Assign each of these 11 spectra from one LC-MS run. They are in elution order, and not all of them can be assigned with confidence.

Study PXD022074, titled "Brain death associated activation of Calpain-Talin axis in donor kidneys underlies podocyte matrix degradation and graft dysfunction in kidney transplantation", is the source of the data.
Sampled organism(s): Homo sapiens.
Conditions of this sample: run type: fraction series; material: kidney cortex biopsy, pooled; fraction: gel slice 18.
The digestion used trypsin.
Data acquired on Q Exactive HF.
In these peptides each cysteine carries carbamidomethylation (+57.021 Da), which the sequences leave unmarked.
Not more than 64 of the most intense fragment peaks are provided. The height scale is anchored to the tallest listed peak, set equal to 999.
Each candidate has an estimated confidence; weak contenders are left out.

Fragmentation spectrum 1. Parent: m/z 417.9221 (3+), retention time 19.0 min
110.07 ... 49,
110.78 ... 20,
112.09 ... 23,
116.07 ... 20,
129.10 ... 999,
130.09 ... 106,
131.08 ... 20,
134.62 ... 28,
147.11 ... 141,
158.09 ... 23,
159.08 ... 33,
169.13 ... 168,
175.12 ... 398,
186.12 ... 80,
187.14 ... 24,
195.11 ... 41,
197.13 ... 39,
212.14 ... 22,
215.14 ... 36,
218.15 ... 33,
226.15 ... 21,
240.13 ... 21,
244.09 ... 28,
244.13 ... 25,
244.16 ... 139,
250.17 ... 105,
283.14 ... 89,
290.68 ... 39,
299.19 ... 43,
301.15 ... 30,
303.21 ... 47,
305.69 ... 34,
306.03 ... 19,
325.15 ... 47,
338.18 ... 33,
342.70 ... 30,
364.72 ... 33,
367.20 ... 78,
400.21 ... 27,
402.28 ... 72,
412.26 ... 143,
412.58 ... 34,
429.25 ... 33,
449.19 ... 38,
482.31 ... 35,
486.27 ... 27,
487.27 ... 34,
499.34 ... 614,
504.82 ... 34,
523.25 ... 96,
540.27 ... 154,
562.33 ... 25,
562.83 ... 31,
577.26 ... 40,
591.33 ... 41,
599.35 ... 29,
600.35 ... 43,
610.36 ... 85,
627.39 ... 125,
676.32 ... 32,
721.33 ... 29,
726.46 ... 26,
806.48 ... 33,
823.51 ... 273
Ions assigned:
| m/z | ion |
|---|---|
| 499.34 | y4 |
| 175.12 | y1 |
| 823.51 | y7 |
| 169.13 | internal PV-CO |
| 412.26 | y7^2 |
| 627.39 | y5 |
| 250.17 | y4^2 |
| 283.14 | b3-H2O |
| 610.36 | y5-NH3 |
| 186.12 | internal GK |
| 402.28 | y3 |
| 303.21 | y2 |
| 197.13 | internal PV |
| 482.31 | y4-NH3 |
| 504.82 | y9^2 |
| 305.69 | y5-NH3^2 |
| 806.48 | y7-NH3 |
| 429.25 | b4 |
| 562.83 | y10^2 13C |
| 301.15 | b3 |
| 726.46 | y6 |
| 562.33 | y10^2 |
| 244.13 | b2 |
| 112.09 | imm. R-NH3 |
| 158.09 | y1-NH3 |
| 226.15 | internal KP |
ID: KDGKPVQPVKR (confidence 99%)
Theoretical neutral mass: 1250.7459 Da | Precursor mass error: -1.1 ppm | Source protein: Zinc finger matrin-type protein 2 (ZMAT2, Q96NC0)

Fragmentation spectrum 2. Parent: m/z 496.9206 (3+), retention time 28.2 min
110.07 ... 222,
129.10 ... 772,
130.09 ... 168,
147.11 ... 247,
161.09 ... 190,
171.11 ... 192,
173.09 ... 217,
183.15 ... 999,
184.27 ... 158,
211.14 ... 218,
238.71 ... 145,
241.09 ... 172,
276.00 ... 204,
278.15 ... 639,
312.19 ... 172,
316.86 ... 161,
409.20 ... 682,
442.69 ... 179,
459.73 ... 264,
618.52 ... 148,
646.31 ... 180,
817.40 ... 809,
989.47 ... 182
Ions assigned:
| m/z | ion |
|---|---|
| 183.15 | internal PL-CO |
| 817.40 | y8 |
| 129.10 | y1-H2O |
| 409.20 | y8^2 |
| 278.15 | y2 |
| 459.73 | y9^2 |
| 147.11 | y1 |
| 211.14 | internal PL |
| 173.09 | internal TA |
| 161.09 | a2 |
| 312.19 | internal TPL |
| 130.09 | y1-NH3 |
ID: STPLTATPGGRGDMK (confidence 90%)
Theoretical neutral mass: 1487.7402 Da | Precursor mass error: -0.2 ppm | Source protein: Vesicle transport through interaction with t-SNAREs homolog 1B (VTI1B, Q9UEU0)

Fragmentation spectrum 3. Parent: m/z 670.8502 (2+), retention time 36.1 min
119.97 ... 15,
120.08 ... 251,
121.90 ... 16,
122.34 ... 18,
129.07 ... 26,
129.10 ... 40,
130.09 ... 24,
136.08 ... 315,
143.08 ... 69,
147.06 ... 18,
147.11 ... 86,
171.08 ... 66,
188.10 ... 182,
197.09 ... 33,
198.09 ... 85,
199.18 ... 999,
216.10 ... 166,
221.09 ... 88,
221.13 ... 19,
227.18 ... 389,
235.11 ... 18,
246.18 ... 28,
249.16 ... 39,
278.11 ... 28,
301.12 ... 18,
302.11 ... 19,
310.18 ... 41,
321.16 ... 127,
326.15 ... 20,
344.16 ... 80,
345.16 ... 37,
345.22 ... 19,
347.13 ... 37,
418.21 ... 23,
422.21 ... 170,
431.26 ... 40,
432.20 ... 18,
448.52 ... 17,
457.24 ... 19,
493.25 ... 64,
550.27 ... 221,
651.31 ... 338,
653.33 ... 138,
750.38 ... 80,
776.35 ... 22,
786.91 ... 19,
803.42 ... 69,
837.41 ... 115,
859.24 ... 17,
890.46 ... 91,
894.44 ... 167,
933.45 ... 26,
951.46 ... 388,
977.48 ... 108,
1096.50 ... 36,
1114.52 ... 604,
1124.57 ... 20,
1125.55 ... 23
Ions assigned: no assignments
ID: not identified

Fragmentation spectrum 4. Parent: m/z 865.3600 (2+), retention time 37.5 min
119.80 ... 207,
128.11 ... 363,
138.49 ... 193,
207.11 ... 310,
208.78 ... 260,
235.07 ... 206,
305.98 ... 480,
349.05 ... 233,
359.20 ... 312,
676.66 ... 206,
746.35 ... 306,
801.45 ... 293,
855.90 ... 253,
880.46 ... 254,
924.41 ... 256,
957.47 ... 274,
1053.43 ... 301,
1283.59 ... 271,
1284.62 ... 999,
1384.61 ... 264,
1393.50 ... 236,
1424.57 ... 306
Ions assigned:
| m/z | ion |
|---|---|
| 359.20 | y3 |
| 1053.43 | y8 |
| 924.41 | y7 |
| 235.07 | b2 |
ID: M(+15.99)SAEELENQYCPSR (confidence 90%)
Theoretical neutral mass: 1728.7083 Da | Precursor mass error: -1.7 ppm | Source protein: Kynurenine formamidase (AFMID, Q63HM1)

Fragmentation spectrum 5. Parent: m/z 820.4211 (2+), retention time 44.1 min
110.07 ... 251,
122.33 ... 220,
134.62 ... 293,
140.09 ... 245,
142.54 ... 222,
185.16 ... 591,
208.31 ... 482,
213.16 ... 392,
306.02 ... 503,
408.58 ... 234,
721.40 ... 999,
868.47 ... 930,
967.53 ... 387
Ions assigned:
| m/z | ion |
|---|---|
| 721.40 | y6 |
| 868.47 | y7 |
| 185.16 | a2 |
| 213.16 | b2 |
| 967.53 | y8 |
ID: LVTDEDVFPTKYGR (confidence 90%)
Theoretical neutral mass: 1638.8253 Da | Precursor mass error: +1.4 ppm | Source protein: MOB kinase activator 2 (MOB2, Q70IA6)

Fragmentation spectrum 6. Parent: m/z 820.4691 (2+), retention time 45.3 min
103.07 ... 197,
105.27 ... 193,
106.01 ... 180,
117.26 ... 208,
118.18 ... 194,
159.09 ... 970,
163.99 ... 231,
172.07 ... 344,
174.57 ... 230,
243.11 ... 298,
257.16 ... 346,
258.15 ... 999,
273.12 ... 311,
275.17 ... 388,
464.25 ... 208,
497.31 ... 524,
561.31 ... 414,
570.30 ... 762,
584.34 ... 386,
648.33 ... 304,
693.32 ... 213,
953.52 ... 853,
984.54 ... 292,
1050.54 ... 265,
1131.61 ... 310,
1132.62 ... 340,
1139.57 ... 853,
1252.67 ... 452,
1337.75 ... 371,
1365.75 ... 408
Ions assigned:
| m/z | ion |
|---|---|
| 258.15 | y2-NH3 |
| 159.09 | imm. W |
| 1139.57 | b9 |
| 953.52 | b8 |
| 570.30 | b9^2 |
| 497.31 | b4 |
| 1252.67 | b10 |
| 1365.75 | b11 |
| 275.17 | y2 |
| 257.16 | y2-H2O |
ID: LLNRNNEVWLIQK (confidence 90%)
Theoretical neutral mass: 1638.9206 Da | Precursor mass error: +1.9 ppm | Source protein: Heme-binding protein 2 (HEBP2, Q9Y5Z4)

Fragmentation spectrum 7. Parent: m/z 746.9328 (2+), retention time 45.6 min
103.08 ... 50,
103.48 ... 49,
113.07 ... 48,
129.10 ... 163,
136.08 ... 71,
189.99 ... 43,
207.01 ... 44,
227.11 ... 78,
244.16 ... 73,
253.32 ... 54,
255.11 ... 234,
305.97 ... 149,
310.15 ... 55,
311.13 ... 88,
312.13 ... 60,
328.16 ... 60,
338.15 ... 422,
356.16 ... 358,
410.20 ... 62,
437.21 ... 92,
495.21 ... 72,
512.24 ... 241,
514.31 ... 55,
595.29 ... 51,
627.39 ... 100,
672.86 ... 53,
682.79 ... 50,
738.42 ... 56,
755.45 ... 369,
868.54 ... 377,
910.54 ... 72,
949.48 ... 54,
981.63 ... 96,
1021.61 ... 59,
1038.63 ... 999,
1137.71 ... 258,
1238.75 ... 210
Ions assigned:
| m/z | ion |
|---|---|
| 755.45 | b6 |
| 136.08 | imm. Y |
| 738.42 | y6 |
ID: KPPIYRQHAARR (confidence 60%)

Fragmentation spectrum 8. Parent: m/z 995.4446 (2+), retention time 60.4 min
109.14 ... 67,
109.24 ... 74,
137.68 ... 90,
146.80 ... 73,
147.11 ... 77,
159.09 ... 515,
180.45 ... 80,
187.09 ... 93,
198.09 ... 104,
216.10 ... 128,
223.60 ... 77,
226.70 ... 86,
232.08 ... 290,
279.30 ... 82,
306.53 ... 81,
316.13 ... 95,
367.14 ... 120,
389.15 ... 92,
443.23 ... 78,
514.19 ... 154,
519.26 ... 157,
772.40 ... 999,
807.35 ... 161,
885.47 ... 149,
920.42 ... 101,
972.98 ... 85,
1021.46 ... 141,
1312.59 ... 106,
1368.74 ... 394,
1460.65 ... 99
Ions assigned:
| m/z | ion |
|---|---|
| 159.09 | imm. W |
| 807.35 | y6 |
| 519.26 | y4 |
| 514.19 | b4-NH3 |
| 216.10 | b2 |
| 1312.59 | y10 |
| 198.09 | b2-H2O |
| 920.42 | y7 |
| 147.11 | y1 |
ID: QSWEFYQTLCQGEWK (confidence 90%)
Theoretical neutral mass: 1988.8727 Da | Precursor mass error: +1.0 ppm | Source protein: Kynurenine formamidase (AFMID, Q63HM1)

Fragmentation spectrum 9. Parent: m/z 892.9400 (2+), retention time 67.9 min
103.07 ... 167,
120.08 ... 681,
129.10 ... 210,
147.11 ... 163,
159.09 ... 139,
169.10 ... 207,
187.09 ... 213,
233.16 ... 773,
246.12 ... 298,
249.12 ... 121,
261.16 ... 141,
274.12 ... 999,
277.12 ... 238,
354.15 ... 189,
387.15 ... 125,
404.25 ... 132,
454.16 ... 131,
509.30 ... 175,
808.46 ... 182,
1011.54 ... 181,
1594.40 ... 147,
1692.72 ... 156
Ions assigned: no assignments
ID: no reliable match

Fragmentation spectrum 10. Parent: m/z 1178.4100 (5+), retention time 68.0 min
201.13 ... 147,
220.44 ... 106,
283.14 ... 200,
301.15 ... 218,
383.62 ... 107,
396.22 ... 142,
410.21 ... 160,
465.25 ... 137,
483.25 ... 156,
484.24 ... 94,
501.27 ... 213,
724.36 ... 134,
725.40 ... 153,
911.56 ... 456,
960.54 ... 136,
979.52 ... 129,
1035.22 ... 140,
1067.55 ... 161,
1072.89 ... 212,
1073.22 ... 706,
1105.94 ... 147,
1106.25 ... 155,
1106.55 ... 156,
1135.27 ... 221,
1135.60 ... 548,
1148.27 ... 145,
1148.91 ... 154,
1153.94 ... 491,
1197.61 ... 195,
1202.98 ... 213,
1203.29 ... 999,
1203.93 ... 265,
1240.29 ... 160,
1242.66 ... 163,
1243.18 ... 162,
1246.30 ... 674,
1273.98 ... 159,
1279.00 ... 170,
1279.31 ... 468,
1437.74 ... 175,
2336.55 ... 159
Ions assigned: no assignments
ID: not identified

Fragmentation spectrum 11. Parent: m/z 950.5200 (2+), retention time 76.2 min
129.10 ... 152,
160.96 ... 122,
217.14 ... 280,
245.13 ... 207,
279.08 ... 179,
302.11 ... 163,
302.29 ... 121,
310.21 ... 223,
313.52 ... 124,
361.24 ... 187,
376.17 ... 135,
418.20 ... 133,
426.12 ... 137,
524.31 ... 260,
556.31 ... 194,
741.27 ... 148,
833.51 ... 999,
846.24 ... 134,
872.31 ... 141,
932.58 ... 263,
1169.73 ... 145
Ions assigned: no assignments
ID: unknown